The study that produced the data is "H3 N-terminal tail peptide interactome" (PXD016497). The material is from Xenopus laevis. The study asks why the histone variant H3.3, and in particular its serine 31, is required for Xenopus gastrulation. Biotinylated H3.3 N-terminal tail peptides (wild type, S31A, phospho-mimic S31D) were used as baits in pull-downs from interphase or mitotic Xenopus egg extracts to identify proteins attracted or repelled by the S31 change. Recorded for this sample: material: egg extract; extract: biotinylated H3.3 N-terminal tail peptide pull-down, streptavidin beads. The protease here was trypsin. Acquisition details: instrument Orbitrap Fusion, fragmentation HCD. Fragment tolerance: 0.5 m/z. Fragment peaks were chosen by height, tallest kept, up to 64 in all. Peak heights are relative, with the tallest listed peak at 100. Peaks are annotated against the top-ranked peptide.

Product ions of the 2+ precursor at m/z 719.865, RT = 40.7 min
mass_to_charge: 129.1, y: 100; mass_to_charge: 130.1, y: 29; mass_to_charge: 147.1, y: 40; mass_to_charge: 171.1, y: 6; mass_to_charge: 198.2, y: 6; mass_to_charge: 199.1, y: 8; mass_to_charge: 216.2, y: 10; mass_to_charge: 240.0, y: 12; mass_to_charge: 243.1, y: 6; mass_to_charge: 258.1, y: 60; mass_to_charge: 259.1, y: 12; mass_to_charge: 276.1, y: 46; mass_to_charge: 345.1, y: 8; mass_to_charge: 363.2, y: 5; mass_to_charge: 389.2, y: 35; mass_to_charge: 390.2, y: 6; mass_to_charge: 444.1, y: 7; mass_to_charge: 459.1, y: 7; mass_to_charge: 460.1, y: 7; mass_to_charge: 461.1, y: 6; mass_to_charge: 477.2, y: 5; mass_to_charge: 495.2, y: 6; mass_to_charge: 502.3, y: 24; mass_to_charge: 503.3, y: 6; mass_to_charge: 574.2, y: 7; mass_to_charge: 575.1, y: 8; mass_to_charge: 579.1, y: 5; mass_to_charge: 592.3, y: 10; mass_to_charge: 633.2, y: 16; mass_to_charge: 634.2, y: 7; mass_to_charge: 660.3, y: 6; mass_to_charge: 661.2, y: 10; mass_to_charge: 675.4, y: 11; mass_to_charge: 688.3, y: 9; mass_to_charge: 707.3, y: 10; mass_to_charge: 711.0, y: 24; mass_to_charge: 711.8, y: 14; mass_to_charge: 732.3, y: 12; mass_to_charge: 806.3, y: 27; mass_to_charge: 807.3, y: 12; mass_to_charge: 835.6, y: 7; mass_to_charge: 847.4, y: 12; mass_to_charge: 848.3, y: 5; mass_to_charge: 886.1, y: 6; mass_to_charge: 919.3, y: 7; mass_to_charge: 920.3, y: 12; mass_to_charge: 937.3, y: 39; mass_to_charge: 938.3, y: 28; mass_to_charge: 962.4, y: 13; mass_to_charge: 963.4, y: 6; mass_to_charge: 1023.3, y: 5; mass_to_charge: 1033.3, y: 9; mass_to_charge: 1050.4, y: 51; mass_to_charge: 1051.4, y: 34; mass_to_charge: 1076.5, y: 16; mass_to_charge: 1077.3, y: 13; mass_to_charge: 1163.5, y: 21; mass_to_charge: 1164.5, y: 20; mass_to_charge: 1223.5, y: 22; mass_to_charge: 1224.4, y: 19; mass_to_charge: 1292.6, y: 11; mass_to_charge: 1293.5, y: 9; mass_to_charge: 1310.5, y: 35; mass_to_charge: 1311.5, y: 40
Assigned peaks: 129.1 y1-H2O, 147.1 y1, 198.2 b2-H2O, 199.1 b2-NH3, 216.2 b2, 258.1 y2-H2O, 276.1 y2, 345.1 b3-H2O, 363.2 b3, 389.2 y3, 390.2 y3 isotope, 459.1 b4-H2O, 460.1 b4-NH3, 477.2 b4, 502.3 y4, 503.3 y4 isotope, 574.2 b5-H2O, 575.1 b5-NH3, 592.3 b5, 633.2 y5, 634.2 y5 isotope, 707.3 b6, 711.0 p-H2O++, 732.3 y6, 806.3 b7, 807.3 b7 isotope, 847.4 y7, 848.3 y7 isotope, 919.3 b8-H2O, 920.3 b8-NH3, 937.3 b8, 938.3 b8 isotope, 962.4 y8, 963.4 y8 isotope, 1033.3 b9-NH3, 1050.4 b9, 1051.4 b9 isotope, 1076.5 y9, 1077.3 y9 isotope, 1163.5 b10, 1164.5 b10 isotope, 1223.5 y10, 1224.4 y10 isotope, 1292.6 b11, 1310.5 y11
Sequences that fit:
* KSFNDDVMLIEK [very strong]
Modifications: none
Monoisotopic mass: 1437.7174 Da
Share of listed intensity explained: 81%
Precursor neutral mass: 1437.715 Da
Residues whose order the peaks leave open: none